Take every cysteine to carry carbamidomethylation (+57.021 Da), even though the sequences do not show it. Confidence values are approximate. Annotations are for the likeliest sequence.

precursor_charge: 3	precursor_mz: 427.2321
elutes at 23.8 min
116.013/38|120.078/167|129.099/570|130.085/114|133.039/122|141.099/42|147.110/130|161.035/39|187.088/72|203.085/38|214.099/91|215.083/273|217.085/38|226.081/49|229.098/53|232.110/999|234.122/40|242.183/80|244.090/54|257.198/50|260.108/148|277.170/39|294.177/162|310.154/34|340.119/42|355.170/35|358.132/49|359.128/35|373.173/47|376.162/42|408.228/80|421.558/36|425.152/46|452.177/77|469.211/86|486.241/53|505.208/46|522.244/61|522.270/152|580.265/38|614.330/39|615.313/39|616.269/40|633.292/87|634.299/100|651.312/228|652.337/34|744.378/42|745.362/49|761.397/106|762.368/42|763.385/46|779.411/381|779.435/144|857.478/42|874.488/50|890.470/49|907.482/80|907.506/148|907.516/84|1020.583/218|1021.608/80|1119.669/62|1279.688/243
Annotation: {"y2 +FK": 294.177, "y3 +N": 408.228, "y4 +N": 522.270, "y5 +E": 651.312, "y6 +K": 779.411, "y7 +K": 907.506, "y8 +I": 1020.583, "y9 +V": 1119.669, "b2 +CV": 260.108, "y1-NH3": 130.085, "y5-H2O": 633.292, "y6-H2O": 761.397, "y6-NH3": 762.368, "y7-NH3": 890.470, "a2": 232.110, "parent-NH3+++": 421.558, "parent": 1279.688, "int KK": 257.198, "int NNF": 376.162, "int ENNF": 505.208, "Imm-F": 120.078}
Interpretation: CVIKKENNFK - firm, 99%
Modifications: only the fixed ones | Molecular formula: C56H94N16O16S | Backbone bonds with an ion: 8 of 9 | Stretches of unproven order: F9-K10

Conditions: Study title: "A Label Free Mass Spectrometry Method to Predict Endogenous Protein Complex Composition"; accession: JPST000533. The origin of the sample is Arabidopsis thaliana. Digestion was done with trypsin.